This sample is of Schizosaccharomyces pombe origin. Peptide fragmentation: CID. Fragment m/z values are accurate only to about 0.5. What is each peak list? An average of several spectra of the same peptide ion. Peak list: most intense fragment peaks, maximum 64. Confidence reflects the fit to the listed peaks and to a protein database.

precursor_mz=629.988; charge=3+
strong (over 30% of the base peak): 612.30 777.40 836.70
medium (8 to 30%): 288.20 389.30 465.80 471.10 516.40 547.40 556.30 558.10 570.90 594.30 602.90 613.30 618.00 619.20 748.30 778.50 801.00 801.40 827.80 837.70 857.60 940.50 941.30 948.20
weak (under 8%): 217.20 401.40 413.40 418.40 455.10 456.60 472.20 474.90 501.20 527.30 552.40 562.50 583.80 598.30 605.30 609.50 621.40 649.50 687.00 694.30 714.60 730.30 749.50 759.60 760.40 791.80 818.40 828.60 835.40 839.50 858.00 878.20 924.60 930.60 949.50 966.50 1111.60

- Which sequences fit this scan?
  SEPSTFVSLYFNDILR, 0.99

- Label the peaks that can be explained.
  217.20 -> b2, 288.20 -> y2, 389.30 -> y6²⁺, 401.40 -> y3, 465.80 -> b9-H2O²⁺, 474.90 -> b9²⁺, 516.40 -> y4, 527.30 -> y8²⁺, 547.40 -> b10-H2O²⁺, 556.30 -> b10²⁺, 570.90 -> y9²⁺, 612.30 -> y5-H2O, 687.00 -> b12²⁺, 730.30 -> b7-H2O, 748.30 -> b7, 777.40 -> y6, 778.50 -> y6 13C, 801.00 -> b14²⁺, 835.40 -> b8, 836.70 -> y14²⁺, 857.60 -> b15²⁺, 940.50 -> y7, 1111.60 -> b10

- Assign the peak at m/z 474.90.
  m/z 474.90 corresponds to b9²⁺, i.e. the first 9 residues (SEPSTFVSL), charge 2+.